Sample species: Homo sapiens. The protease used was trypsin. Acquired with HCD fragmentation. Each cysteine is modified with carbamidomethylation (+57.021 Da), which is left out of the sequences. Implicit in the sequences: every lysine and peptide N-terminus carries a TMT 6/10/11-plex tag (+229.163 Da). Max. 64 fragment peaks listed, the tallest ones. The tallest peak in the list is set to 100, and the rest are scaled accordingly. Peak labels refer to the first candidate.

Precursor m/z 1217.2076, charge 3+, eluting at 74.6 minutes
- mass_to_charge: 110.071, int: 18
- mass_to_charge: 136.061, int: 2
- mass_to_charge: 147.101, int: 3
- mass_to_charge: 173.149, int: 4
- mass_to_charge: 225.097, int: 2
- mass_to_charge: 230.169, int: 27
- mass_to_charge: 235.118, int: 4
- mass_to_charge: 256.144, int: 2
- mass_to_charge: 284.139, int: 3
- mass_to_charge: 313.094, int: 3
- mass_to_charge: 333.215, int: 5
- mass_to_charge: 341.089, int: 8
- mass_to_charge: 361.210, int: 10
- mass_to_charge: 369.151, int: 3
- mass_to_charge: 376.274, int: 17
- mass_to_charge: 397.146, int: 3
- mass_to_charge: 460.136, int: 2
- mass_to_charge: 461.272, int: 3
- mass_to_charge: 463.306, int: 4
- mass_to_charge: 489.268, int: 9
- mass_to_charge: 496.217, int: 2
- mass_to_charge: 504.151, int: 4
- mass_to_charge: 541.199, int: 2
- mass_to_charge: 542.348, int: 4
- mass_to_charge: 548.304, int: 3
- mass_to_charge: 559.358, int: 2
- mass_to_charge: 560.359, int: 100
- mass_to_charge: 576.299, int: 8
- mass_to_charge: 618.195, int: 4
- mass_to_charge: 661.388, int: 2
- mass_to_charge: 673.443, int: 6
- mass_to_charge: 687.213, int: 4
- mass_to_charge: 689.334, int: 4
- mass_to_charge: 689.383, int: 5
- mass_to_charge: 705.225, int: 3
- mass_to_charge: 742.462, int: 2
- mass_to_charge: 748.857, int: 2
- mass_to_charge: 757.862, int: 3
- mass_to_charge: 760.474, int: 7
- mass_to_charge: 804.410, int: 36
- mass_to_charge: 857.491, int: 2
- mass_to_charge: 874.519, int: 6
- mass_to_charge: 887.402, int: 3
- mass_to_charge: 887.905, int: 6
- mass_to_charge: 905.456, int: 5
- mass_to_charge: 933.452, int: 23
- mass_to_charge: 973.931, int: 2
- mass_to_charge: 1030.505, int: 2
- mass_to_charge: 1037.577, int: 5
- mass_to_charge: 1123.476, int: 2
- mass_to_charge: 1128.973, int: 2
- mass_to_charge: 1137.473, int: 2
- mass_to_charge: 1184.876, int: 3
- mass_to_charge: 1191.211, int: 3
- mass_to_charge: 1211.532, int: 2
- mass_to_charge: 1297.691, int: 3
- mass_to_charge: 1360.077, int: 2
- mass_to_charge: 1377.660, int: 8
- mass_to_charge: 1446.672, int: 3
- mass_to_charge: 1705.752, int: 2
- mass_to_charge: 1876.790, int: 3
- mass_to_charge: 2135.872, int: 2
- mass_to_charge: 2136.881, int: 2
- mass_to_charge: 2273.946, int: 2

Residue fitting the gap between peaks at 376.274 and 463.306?
The gap is 87.032, which matches serine (S), residue mass 87.032.

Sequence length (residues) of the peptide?
The peptide is 27 residues long.

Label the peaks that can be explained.
110.071 is imm(H), 230.169 is cleaved tag, 235.118 is internal HP, 256.144 is internal PW-CO, 284.139 is internal PW, 313.094 is internal PY[+79.9663]-CO, 333.215 is a1, 341.089 is internal PY[+79.9663], 361.210 is b1, 376.274 is y1, 397.146 is internal GSDH, 461.272 is a2, 463.306 is y2, 489.268 is b2, 504.151 is internal PY[+79.9663]Y, 542.348 is y3-H2O, 548.304 is a3, 560.359 is y3, 576.299 is b3, 618.195 is internal PY[+79.9663]YN, 661.388 is a4, 673.443 is y4, 689.334 is y9^2+, 689.383 is b4, 705.225 is internal PY[+79.9663]YNS, 742.462 is y5-H2O, 748.857 is y10-H2O^2+, 757.862 is y10^2+, 760.474 is y5, 804.410 is b5, 857.491 is y6-NH3, 874.519 is y6, 887.402 is y13^2+, 905.456 is a6, 933.452 is b6, 1030.505 is b7, 1037.577 is y7, 1211.532 is precursor-NH3^3+, 1377.660 is y9, 1446.672 is b10, 1876.790 is b14, 2135.872 is b17, 2136.881 is b17 13C

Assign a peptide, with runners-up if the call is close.
MQSLDEPWTEEEGDGSDHPY[+79.9663]YNSIPSK
How sure: 98%
Not ruled out: none

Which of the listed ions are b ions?
b1, b2, b3, b4, b5, b6, b7, b10, b14 and b17.

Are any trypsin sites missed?
Zero.

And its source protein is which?
SHC-transforming protein 3 (SHC3, Q92529), residues 322 to 348.